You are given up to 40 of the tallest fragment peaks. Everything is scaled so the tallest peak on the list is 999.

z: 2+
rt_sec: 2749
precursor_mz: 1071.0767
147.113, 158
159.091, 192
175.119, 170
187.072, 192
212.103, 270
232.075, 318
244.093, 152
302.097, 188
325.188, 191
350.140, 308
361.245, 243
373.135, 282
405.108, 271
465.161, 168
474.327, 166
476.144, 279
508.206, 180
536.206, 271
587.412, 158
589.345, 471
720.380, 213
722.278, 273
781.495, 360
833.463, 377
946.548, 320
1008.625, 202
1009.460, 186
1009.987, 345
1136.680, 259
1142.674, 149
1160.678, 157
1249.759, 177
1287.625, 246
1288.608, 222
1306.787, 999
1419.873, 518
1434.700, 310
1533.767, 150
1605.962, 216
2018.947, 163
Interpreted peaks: y11 at 1306.79 | y12 at 1419.87 | y6 at 781.50 | b4 at 373.14 | b6 at 722.28 | b5 at 536.21 | y9 at 1136.68 | y3 at 361.25 | y13 at 1605.96 | y8 at 1008.63 | b2 at 187.07 | immonium W at 159.09 | internal DGE at 302.10 | a5 at 508.21 | y10 at 1249.76 | internal DGEY at 465.16 | y4 at 474.33 | y5 at 587.41 | y1 at 147.11 | b3 at 244.09
Assignment: ADGEYWLGLQNLH[Carbamidomethyl]LLTLK (confidence 0.90)
Modified residues: carbamidomethylation on H13
Molecular formula: C99H153N25O28
Share of listed intensity explained: 51%
Observed mass: 2140.139 Da
Residues the ladder does not order: A1-D2, N11-L12, T16-L17

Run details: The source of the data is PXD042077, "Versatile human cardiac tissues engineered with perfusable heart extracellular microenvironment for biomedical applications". The sample material stems from Sus scrofa domesticus. Porcine hearts decellularized and processed to ECM hydrogel; bottom-up proteomics digestion; LC-MS/MS on Q Exactive HF. Recorded for this sample: material: decellularized heart extracellular matrix hydrogel. Digest: trypsin. Precursors were fragmented using HCD; instrument: Q Exactive HF.